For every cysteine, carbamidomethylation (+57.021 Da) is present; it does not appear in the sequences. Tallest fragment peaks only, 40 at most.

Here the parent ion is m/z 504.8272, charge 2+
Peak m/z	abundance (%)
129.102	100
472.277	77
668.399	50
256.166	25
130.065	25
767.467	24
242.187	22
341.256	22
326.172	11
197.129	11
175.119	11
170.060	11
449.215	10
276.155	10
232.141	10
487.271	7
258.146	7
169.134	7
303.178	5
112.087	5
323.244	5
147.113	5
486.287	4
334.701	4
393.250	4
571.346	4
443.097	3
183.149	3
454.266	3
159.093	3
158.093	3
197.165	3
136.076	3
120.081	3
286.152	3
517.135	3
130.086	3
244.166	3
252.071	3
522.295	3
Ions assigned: 129.102 is y1-H2O | 130.086 is y1-NH3 | 147.113 is y1 | 169.134 is internal VP-CO | 197.129 is internal VP | 242.187 is b2 | 258.146 is y2-H2O | 276.155 is y2 | 323.244 is b3-H2O | 326.172 is internal PVE | 334.701 is y6^2 | 341.256 is b3 | 393.250 is internal VPVP | 454.266 is y4-H2O | 472.277 is y4 | 522.295 is internal PVPVE | 571.346 is y5 | 668.399 is y6 | 767.467 is y7
Peptide candidates:
1) IKVPVPVEK | secure
Modifications: none; Formula: C48H85N11O12; Monoisotopic mass: 1007.6379 Da; Error: +1.9 ppm; Matched intensity: 72%; Bond coverage: 6 of 8; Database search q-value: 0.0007

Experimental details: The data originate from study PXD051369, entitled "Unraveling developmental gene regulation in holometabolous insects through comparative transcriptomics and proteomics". The sample material stems from Bombyx mori. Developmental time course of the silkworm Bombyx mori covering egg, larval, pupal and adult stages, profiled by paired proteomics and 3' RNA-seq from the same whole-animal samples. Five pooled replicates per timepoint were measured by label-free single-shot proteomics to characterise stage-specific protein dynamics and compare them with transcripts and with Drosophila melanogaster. Conditions of this sample: material: whole animal; time: pupa, day 3 post-pupation; stage: pupa. The proteins were cleaved with trypsin. Run on Orbitrap Exploris 480, fragmented with HCD.